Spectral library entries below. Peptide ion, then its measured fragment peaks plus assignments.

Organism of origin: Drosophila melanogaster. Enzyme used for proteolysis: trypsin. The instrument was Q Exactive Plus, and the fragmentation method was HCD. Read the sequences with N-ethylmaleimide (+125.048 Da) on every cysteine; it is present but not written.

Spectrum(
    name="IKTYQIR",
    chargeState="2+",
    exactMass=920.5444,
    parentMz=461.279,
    data=[
    (70.066, 6),
    (72.082, 7),
    (74.061, 1, "immonium T"),
    (75.594, 1),
    (75.597, 3),
    (84.045, 2, "immonium Q-NH3"),
    (84.081, 11, "immonium K-NH3"),
    (86.097, 27, "immonium L/I"),
    (87.056, 3),
    (88.040, 1),
    (91.058, 3),
    (97.170, 2),
    (101.071, 1, "immonium Q"),
    (101.108, 1, "immonium K"),
    (102.055, 2),
    (110.072, 2),
    (114.092, 1),
    (120.081, 2),
    (129.103, 100),
    (136.076, 2, "immonium Y"),
    (147.113, 3),
    (158.093, 1, "y_1-NH3"),
    (159.113, 36),
    (167.056, 3),
    (175.119, 7, "y_1"),
    (187.108, 7),
    (197.165, 1),
    (225.043, 1),
    (225.160, 2, "b_2-NH3"),
    (230.077, 2),
    (237.124, 1),
    (242.186, 11, "b_2"),
    (244.166, 6),
    (258.145, 2),
    (271.176, 1, "y_2-NH3"),
    (281.198, 2),
    (288.203, 1, "y_2"),
    (325.224, 1, "b_3-H2O"),
    (341.018, 1),
    (343.234, 2, "b_3"),
    (358.208, 2),
    (359.029, 21),
    (374.685, 1),
    (395.732, 4, "y_6-H2O 2+"),
    (396.224, 6, "y_6-NH3 2+"),
    (397.196, 1),
    (404.738, 22, "y_6 2+"),
    (416.262, 3, "y_3"),
    (429.089, 15),
    (445.121, 2),
    (452.274, 11, "precursor-H2O 2+"),
    (488.248, 3),
    (505.278, 3),
    (579.326, 12, "y_4"),
    (620.304, 2),
    (636.346, 1),
    (662.362, 5, "y_5-H2O"),
    (680.373, 58, "y_5"),
    (717.316, 1),
    (734.347, 12),
    (808.467, 5, "y_6")
]
)
Certainty: near certain, 99%

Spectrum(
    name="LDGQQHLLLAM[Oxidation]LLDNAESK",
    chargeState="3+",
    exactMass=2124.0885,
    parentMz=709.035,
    data=[
    (147.113, 11, "y_1"),
    (159.092, 12),
    (169.134, 9),
    (173.128, 7),
    (175.119, 18),
    (183.113, 10),
    (197.129, 9),
    (199.181, 24, "internal-LL-CO"),
    (201.124, 20, "a_2"),
    (202.053, 8),
    (219.080, 11, "internal-AM[Oxidation]"),
    (227.176, 14, "internal-LL"),
    (228.134, 7),
    (229.119, 18, "b_2"),
    (233.132, 9, "internal-M[Oxidation]L-CO"),
    (234.145, 31, "y_2"),
    (235.119, 10),
    (251.150, 11, "internal-HL"),
    (261.127, 7, "internal-M[Oxidation]L"),
    (332.164, 13, "internal-LAM[Oxidation]"),
    (434.225, 7, "y_4"),
    (439.249, 15),
    (451.265, 7),
    (453.246, 17, "b_8 2+"),
    (488.765, 8),
    (495.792, 7),
    (509.787, 9, "b_9 2+"),
    (518.754, 8, "y_9 2+"),
    (531.307, 8),
    (545.306, 18, "b_10 2+"),
    (548.267, 25, "y_5"),
    (562.282, 15),
    (579.325, 12),
    (609.818, 7, "b_11-H2O 2+"),
    (618.824, 30, "b_11 2+"),
    (660.606, 10),
    (663.295, 84, "y_6"),
    (677.369, 10),
    (679.316, 15, "b_6"),
    (684.871, 7),
    (687.704, 15, "precursor-CH4SO 3+"),
    (707.384, 16),
    (776.378, 100, "y_7"),
    (792.400, 36, "b_7"),
    (880.475, 13),
    (889.463, 68, "y_8"),
    (892.465, 17),
    (900.975, 8),
    (901.468, 14),
    (905.485, 53, "b_8"),
    (931.504, 8),
    (948.998, 10, "y_17 2+"),
    (972.497, 12, "y_9-CH4SO"),
    (976.527, 13),
    (1006.510, 12, "y_18 2+"),
    (1018.569, 30, "b_9"),
    (1020.520, 10),
    (1036.498, 23, "y_9"),
    (1043.529, 10),
    (1089.608, 31, "b_10"),
    (1107.533, 18, "y_10"),
    (1220.622, 11, "y_11"),
    (1236.641, 15, "b_11"),
    (1293.642, 8)
]
)
Certainty: near certain, 99%

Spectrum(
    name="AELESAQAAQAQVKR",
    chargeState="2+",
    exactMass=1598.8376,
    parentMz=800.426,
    data=[
    (118.198, 7),
    (129.102, 10),
    (147.642, 8),
    (149.624, 7),
    (169.531, 7),
    (173.092, 13, "a_2"),
    (175.119, 45, "y_1"),
    (201.087, 78, "b_2"),
    (243.134, 19, "internal-EL"),
    (251.792, 8),
    (269.150, 9),
    (303.213, 29, "y_2"),
    (314.171, 37, "b_3"),
    (314.913, 8),
    (330.166, 16, "internal-LES"),
    (341.144, 10),
    (376.768, 7),
    (398.189, 8),
    (402.282, 18, "y_3"),
    (415.217, 15, "a_4"),
    (425.202, 9, "b_4-H2O"),
    (443.214, 19, "b_4"),
    (454.226, 10),
    (513.240, 8),
    (523.488, 8),
    (530.245, 16, "b_5"),
    (530.341, 20, "y_4"),
    (556.262, 8),
    (579.324, 55, "y_11 2+"),
    (583.270, 17, "b_6-H2O"),
    (601.281, 14, "b_6"),
    (601.378, 34, "y_5"),
    (606.635, 8),
    (634.838, 17, "y_12-H2O 2+"),
    (643.844, 27, "y_12 2+"),
    (653.951, 42),
    (694.862, 10),
    (700.388, 66, "y_13 2+"),
    (702.539, 9),
    (729.339, 21, "b_7"),
    (729.434, 26, "y_6"),
    (740.199, 25),
    (765.400, 11),
    (767.873, 17),
    (768.373, 21),
    (769.212, 22),
    (783.403, 10),
    (791.421, 16, "precursor-H2O 2+"),
    (791.913, 25, "precursor-NH3 2+"),
    (792.881, 92),
    (871.510, 100, "y_8"),
    (999.472, 12, "b_10"),
    (999.567, 80, "y_9"),
    (1001.691, 9),
    (1070.603, 45, "y_10"),
    (1157.638, 73, "y_11"),
    (1199.027, 12),
    (1286.675, 23, "y_12"),
    (1399.762, 10, "y_13"),
    (1578.740, 10)
]
)
Certainty: near certain, 99%